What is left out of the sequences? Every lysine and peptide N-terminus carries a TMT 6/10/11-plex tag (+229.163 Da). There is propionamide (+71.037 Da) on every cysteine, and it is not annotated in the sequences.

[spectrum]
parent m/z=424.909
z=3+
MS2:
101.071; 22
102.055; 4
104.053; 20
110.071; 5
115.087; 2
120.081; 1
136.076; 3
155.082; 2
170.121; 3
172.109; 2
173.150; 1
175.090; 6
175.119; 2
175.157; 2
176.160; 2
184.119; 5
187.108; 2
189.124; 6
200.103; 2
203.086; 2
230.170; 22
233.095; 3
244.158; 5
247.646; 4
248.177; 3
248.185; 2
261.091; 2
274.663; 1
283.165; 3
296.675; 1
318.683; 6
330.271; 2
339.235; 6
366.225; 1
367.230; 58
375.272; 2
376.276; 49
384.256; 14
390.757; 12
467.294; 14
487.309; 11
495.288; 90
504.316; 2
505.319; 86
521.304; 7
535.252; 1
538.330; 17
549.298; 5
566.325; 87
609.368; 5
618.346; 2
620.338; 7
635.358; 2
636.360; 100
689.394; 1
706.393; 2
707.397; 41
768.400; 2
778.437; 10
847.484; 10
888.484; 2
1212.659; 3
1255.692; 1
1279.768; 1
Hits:
* HQAAMEK: 0.99
Formula: C49[13C]8H95N13[15N]2O15S
Intensity explained: 87%
Backbone bonds with an ion: 6 of 6
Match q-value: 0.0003
Source protein: Serine/threonine-protein kinase TAO1 (Taok1, Q5F2E8)
Neutral mass: 1271.705 Da
Stretches of unproven order: none
Peaks accounted for: 636.360: y3, 495.288: b2, 566.325: b3, 505.319: y2, 367.230: b1, 376.276: y1, 707.397: y4, 101.071: Q immonium, 230.170: whole tag, 104.053: M immonium, 538.330: a3, 467.294: a2, 487.309: y2-18, 778.437: y5, 620.338: b4-17, 175.090: int(AM-28), 339.235: a1, 318.683: y3^2, 110.071: H immonium, 549.298: b3-17, 184.119: b1^2, 244.158: y2-18^2, 102.055: E immonium, 233.095: int(ME-28), 618.346: y3-18, 203.086: int(AM), 768.400: b5, 200.103: int(QA), 261.091: int(ME), 888.484: y6-18, 172.109: int(QA-28), 274.663: b3-18^2

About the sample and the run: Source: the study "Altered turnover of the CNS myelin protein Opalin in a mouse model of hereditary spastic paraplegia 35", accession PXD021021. The material is from Mus musculus. The sample: material: brain myelin; mixed conditions: wild type and FA2H knockout at 6, 13 and 17 months. Digested with trypsin. Tandem mass spectra were obtained on LTQ Orbitrap Velos. Multiply charged fragments may be listed at their singly charged m/z, since the data were charge-deconvoluted.